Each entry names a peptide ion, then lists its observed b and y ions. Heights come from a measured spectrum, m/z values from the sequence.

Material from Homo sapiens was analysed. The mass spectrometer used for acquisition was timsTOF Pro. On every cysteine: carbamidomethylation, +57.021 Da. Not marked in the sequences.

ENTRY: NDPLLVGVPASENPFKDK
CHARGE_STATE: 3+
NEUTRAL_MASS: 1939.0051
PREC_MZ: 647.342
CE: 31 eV
Peak m/z	Relative	Ion
1288.6532	0.66	y12
1132.5634	0.79	y10
1035.5105	0.33	y9
964.4734	0.30	y8
855.9749	0.43	y16^2+
750.9065	0.73	y14^2+
694.3644	0.84	y13^2+
634.3559	0.50	y5
566.7853	1.00	y10^2+
553.2980	0.23	b5
440.2140	0.24	b4
439.2243	0.62	y7^2+
//

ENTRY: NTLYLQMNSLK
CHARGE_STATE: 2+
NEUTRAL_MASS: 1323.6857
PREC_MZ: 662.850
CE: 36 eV
Peak m/z	Relative	Ion
1210.6500	0.40	y10
1109.6023	0.39	y9
996.5182	0.68	y8
833.4550	0.32	y7
720.3709	0.73	y6
592.3123	1.00	y5
461.2718	0.93	y4
347.2289	0.73	y3
329.1819	0.54	b3
//

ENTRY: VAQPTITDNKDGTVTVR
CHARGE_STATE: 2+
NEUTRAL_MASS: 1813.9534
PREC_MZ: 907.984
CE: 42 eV
Peak m/z	Relative	Ion
1516.7965	0.17	y14
1419.7438	0.45	y13
1318.6962	0.62	y12
1205.6121	1.00	y11
1183.5953	0.58	b11
1104.5643	0.55	y10
989.5374	0.41	y9
826.4305	0.63	b8
747.3995	0.44	y7
632.3726	0.68	y6
375.2350	0.57	y3
299.1714	0.56	b3
//

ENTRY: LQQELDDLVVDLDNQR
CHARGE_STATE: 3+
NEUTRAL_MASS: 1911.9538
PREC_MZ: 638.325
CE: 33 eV
Peak m/z	Relative	Ion
1301.6332	0.05	y11
1268.6368	0.03	b11
1186.6062	0.06	y10
1054.5415	0.09	b9
958.4952	0.12	y8
955.4731	0.20	b8
859.4268	0.45	y7
842.3890	0.37	b7
760.3584	1.00	y6
727.3621	0.13	b6
645.3315	0.17	y5
612.3351	0.23	b5
532.2474	0.49	y4
499.2511	0.29	b4
417.2205	0.28	y3
370.2085	0.08	b3
323.1694	0.12	y5^2+
303.1775	0.07	y2
242.1499	0.09	b2
//

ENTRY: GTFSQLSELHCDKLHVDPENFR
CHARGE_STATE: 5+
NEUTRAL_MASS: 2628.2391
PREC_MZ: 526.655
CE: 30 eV
Peak m/z	Relative	Ion
1013.4799	0.23	y8
984.4677	0.31	b17^2+
890.4334	0.32	y14^2+
877.4200	0.15	b15^2+
876.4210	0.35	y7
850.3941	0.18	b8
777.3526	0.46	y6
765.3619	0.64	y12^2+
662.3256	0.74	y5
634.3195	0.48	b6
627.8331	0.50	y10^2+
565.2729	1.00	y4
563.7856	0.64	y9^2+
436.2303	0.40	y3
393.1768	0.70	b4
322.1874	0.37	y2
306.1448	0.33	b3
283.1401	0.38	y4^2+
//

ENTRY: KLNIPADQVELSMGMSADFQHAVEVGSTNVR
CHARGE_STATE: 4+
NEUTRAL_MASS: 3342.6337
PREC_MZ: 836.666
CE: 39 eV
Peak m/z	Relative	Ion
1296.6655	0.29	y12
1221.6837	0.15	b11
1108.5997	0.53	b10
1061.9858	0.68	y20^2+
1031.5480	0.18	y10
1018.4698	0.79	y19^2+
979.5571	0.81	b9
960.5109	0.40	y9
952.9496	0.87	y18^2+
880.4887	0.06	b8
861.4424	1.00	y8
815.4026	0.49	y15^2+
752.4301	0.35	b7
732.3999	0.28	y7
722.3706	0.73	y13^2+
654.8615	0.79	b12^2+
648.8364	0.64	y12^2+
633.3315	0.95	y6
576.3100	0.06	y5
566.3661	0.28	b5
554.8035	0.61	b10^2+
489.2780	0.33	y4
469.3133	0.98	b4
440.7480	0.78	b8^2+
//

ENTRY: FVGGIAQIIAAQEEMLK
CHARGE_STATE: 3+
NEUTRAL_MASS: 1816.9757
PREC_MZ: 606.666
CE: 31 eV
Peak m/z	Relative	Ion
1032.5394	0.48	y9
919.4553	1.00	y8
848.4182	0.62	y7
786.4509	0.62	b8
777.3811	1.00	y6
673.3668	0.54	b7
545.3082	0.45	b6
391.2374	0.56	y3
247.1441	0.67	b2
//